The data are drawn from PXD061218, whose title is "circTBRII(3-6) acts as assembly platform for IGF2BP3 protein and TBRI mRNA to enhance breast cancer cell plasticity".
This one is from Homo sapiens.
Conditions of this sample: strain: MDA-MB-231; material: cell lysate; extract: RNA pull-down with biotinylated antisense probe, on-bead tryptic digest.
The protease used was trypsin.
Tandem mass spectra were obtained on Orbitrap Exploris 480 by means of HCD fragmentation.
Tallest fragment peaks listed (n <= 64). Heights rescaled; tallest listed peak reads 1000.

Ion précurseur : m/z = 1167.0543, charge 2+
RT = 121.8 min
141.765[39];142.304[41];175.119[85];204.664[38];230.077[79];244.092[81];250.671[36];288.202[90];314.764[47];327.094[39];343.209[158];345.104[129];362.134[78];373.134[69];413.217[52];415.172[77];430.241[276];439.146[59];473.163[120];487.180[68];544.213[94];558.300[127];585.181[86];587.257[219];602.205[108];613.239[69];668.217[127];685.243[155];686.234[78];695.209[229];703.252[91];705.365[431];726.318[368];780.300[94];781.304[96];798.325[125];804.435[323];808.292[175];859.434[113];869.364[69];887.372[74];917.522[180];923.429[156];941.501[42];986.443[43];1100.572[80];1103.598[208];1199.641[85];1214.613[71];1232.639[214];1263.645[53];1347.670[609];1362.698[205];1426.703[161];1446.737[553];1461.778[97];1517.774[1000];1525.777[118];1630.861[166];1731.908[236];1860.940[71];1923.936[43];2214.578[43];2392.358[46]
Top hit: DNDQETIAVDEWIVFQSPAR
Probability correct: 0.99
PTMs: none; Elemental formula: C102H153N27O36; Theoretical neutral mass: 2332.0972 Da; Share of listed intensity explained: 64%; Cleavages seen: 17 of 19; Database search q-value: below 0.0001; Residues whose order the peaks leave open: D1-N2, P18-A19
Peak annotations: 175.12 y1; 230.08 b2; 244.09 int DQ; 327.09 b3-H2O; 343.21 y3; 345.10 b3; 373.13 int DQE; 413.22 y4-NH3; 430.24 y4; 473.16 b4; 487.18 int NDQE; 558.30 y5; 585.18 b5-NH3; 602.21 b5; 685.24 b6-H2O; 703.25 b6; 705.37 y6; 798.33 b7-H2O; 804.44 y7; 869.36 b8-H2O; 887.37 b8; 917.52 y8; 986.44 b9; 1103.60 y9; 1232.64 y10; 1347.67 y11; 1446.74 y12; 1517.77 y13; 1630.86 y14; 1731.91 y15; 1860.94 y16